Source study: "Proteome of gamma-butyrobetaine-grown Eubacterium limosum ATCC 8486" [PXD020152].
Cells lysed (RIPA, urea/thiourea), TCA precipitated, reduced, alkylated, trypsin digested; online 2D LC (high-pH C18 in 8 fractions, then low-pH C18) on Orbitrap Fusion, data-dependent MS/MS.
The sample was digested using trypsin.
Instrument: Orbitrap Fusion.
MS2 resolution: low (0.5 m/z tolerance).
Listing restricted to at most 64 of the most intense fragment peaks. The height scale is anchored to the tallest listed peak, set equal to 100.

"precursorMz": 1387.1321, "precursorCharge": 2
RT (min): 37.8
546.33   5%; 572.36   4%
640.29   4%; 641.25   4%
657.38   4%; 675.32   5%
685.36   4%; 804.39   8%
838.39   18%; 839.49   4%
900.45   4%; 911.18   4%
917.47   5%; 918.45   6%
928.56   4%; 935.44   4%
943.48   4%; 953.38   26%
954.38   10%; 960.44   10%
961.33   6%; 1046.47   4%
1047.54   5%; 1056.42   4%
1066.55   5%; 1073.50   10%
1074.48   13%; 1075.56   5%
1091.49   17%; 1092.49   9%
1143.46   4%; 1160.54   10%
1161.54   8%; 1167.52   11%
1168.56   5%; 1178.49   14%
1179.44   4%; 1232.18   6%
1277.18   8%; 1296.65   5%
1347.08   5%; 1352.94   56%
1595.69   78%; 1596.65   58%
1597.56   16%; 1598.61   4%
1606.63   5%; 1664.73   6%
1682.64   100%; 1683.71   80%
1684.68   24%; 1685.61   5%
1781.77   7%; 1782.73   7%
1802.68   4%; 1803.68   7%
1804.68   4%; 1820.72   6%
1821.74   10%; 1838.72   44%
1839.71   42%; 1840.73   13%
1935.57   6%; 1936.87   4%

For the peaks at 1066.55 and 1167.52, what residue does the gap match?
Delta = 100.97; match: threonine (T) (residue mass 101.05).

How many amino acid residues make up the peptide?
Number of residues: 23.

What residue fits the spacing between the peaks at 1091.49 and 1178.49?
The difference is 87.00, which corresponds to serine (S), residue mass 87.03.

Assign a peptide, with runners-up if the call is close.
YFNFISYGVSPDSETIDYEELER
ID confidence: almost certain

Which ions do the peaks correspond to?
- 546.33: y4
- 572.36: b4
- 675.32: y5
- 685.36: b5
- 838.39: y6
- 839.49: y6 isotope
- 917.47: b7-H2O
- 918.45: b7-NH3
- 935.44: b7
- 953.38: y7
- 954.38: y7 isotope
- 1066.55: y8
- 1073.50: b9-H2O
- 1074.48: b9-NH3
- 1075.56: b9-NH3 isotope
- 1091.49: b9
- 1092.49: b9 isotope
- 1160.54: b10-H2O
- 1167.52: y9
- 1168.56: y9 isotope
- 1178.49: b10
- 1179.44: b10 isotope
- 1232.18: y21++
- 1296.65: y10
- 1595.69: y13
- 1596.65: y13 isotope
- 1606.63: b14
- 1664.73: y14-H2O
- 1682.64: y14
- 1683.71: y14 isotope
- 1781.77: y15
- 1782.73: y15 isotope
- 1803.68: b16-NH3
- 1804.68: b16-NH3 isotope
- 1821.74: y16-NH3
- 1838.72: y16
- 1839.71: y16 isotope

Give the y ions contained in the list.
y4, y5, y6, y7, y8, y9, y10, y13, y14, y15, y16 and y21.

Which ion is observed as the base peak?
The signal at m/z 1682.64 is annotated y14: the last 14 residues (SPDSETIDYEELER), charge 1+.